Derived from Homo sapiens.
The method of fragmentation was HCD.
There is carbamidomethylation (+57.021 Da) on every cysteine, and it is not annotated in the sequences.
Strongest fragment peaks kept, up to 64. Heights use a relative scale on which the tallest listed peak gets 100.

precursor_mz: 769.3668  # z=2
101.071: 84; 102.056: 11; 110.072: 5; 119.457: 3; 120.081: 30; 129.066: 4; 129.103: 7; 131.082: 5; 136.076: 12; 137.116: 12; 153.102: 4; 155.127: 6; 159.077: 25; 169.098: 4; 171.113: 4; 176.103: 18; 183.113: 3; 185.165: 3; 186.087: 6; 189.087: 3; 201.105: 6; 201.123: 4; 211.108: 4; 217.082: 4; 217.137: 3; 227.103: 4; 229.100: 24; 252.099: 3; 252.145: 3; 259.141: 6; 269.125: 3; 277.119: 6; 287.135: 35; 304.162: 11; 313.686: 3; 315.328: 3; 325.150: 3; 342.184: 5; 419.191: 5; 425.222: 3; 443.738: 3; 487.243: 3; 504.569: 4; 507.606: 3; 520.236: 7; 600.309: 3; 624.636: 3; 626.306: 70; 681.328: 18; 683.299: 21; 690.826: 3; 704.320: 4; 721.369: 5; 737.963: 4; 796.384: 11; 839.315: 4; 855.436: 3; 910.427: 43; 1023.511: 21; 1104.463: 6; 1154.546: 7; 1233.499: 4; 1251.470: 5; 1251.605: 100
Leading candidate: TGQPMINLYTDRE
Est. probability: 99%
PTMs: none | Molecular formula: C65H104N18O23S | Theoretical neutral mass: 1536.7242 Da | Intensity explained: 73% | Organism: Homo sapiens | Precursor neutral mass: 1536.719 Da
Assignments: 101.071 -> imm. Q | 102.056 -> imm. E | 131.082 -> a2 | 136.076 -> imm. Y | 159.077 -> b2 | 186.087 -> internal-GQ | 189.087 -> internal-TD-CO | 201.105 -> internal-PM-CO | 217.082 -> internal-TD | 229.100 -> internal-PM | 259.141 -> a3 | 269.125 -> b3-H2O | 287.135 -> b3 | 304.162 -> y2 | 342.184 -> internal-PMI | 419.191 -> y3 | 520.236 -> y4 | 626.306 -> y10^2+ | 681.328 -> y11-H2O^2+ | 683.299 -> y5 | 796.384 -> y6 | 855.436 -> b8 | 910.427 -> y7 | 1023.511 -> y8 | 1154.546 -> y9 | 1251.605 -> y10